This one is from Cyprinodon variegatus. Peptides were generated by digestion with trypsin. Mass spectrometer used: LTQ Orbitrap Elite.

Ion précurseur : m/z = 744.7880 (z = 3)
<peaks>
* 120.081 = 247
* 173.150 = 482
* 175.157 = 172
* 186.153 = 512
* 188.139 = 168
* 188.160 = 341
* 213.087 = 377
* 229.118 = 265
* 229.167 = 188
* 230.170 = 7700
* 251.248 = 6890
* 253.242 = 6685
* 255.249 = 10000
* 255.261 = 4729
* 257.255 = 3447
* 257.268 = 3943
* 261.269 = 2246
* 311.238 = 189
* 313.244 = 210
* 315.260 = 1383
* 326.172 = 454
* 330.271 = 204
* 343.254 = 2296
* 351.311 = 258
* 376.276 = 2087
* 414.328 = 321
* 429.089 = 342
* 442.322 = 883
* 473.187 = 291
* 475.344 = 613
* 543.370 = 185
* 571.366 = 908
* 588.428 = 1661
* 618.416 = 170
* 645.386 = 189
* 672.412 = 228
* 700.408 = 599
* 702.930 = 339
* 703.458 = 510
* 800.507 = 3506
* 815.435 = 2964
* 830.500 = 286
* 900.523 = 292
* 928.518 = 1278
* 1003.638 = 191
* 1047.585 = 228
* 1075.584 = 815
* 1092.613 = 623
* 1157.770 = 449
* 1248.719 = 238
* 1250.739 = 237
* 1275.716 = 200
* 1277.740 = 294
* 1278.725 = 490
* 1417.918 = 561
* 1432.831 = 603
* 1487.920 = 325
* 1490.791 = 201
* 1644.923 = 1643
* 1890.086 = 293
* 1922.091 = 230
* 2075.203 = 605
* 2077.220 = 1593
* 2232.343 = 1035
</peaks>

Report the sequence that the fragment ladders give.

Precursor m/z = 744.7880, charge = 3+, neutral mass = 2231.342 Da.

With water plus a proton (19.018) as the starting point, the y ladder from the C-terminus reads:
y1 376.276: +357.258 = K(+229.16)
y2 475.344: +99.068 = V
y3 588.428: +113.084 = L/I
y4 703.458: +115.030 = D
y5 800.507: +97.049 = P
y6 1157.770: +357.263 = K(+229.16)
y8 1417.918: +260.148 = perhaps F + L/I (order unknown)
y ion 1890.086: +472.168 = a gap, not read here
From the end of the y ladder to the whole peptide (MH+): 342.26 = L/I with the terminal +229.16

Reading the b ions from the N-terminus, with a proton (1.007) as the start:
b1 343.254: +342.247 = L/I with the terminal +229.16
b2 442.322: +99.068 = V
b3 571.366: +129.044 = E
b4 700.408: +129.042 = E
b5 815.435: +115.027 = D
b6 928.518: +113.083 = L/I
b7 1075.584: +147.066 = F
b ion 1644.923: +569.339 = a gap, not read here
Last b ion to MH+ minus water: 569.42 = a gap, not read here

This spectrum was matched to (+229.16)-LVEEDLFK(+229.16)PDLVK(+229.16), which has a computed mass of 2231.339 Da. The ladders do not distinguish L from I.

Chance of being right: 99%
Ion assignments: 120.081: imm. F, 230.170: whole tag, 315.260: a1, 326.172: PDL internal, 343.254: b1, 376.276: y1, 414.328: a2, 442.322: b2, 473.187: VEED internal, 475.344: y2, 543.370: a3, 571.366: b3, 588.428: y3, 618.416: LFK(+229.16) internal, 672.412: a4, 700.408: b4, 703.458: y4, 800.507: y5, 815.435: b5, 900.523: a6, 928.518: b6, 1075.584: b7, 1157.770: y6, 1417.918: y8, 1644.923: b10, 1890.086: y12, 2232.343: precursor